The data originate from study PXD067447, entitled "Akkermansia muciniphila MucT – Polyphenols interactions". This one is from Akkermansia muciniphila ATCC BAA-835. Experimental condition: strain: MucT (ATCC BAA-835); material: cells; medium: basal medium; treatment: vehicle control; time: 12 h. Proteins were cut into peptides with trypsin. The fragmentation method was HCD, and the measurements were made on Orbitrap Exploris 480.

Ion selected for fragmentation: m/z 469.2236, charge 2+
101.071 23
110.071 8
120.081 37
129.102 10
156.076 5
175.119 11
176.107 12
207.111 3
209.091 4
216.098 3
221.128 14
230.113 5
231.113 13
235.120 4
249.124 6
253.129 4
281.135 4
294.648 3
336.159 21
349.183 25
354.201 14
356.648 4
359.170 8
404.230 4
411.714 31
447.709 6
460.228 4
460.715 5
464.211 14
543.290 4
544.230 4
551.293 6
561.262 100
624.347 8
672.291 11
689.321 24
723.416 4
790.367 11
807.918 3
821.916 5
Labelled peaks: 175.119 is y1, 349.183 is y3, 464.211 is y4, 561.262 is y5, 281.135 is y5²⁺, 689.321 is y6, 790.367 is y7, 249.124 is b2, 544.230 is y5-NH3, 672.291 is y6-NH3, 336.159 is y6-H2O²⁺, 231.113 is b2-H2O, 359.170 is b3-H2O, 221.128 is a2, 230.113 is int TQ, 101.071 is imm(Q), 120.081 is imm(F)
Sequence: FTQPDSSR
Estimated probability: 99%
Molecular formula: C39H60N12O15; Calculated monoisotopic mass: 936.4301 Da; Error: +2.7 ppm; Taxon: Akkermansia muciniphila; Measured neutral mass: 936.433 Da; Order taken from the database: none